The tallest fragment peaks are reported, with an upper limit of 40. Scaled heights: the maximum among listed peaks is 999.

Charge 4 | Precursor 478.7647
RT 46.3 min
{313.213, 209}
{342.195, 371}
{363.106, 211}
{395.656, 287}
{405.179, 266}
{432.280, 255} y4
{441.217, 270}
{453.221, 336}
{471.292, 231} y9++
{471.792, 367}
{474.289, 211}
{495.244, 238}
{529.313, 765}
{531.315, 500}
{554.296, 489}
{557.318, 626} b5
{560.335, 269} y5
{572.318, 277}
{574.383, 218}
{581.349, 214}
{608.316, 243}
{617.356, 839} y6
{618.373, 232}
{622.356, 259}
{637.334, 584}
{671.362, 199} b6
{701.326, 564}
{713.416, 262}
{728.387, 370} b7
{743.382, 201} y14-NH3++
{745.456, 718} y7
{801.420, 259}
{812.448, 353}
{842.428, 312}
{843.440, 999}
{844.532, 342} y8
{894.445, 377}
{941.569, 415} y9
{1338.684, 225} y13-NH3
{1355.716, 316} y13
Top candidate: GRVPFNGQDPVKGQVSVK
Confidence in the match: very high, 99%
Mods: none
Elemental formula: C84H138N26O25
Precursor mass error: -1.5 ppm
Cleavages seen: 9 of 17
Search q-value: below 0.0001
Protein: Elafin (PI3, P19957)
Order taken from the database: G1-F5, Q8-D9, V15-K18

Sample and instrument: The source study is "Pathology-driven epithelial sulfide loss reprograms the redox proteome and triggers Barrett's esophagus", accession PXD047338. Sample from Homo sapiens. The protease here was trypsin. Mass spectrometer used: timsTOF Pro 2.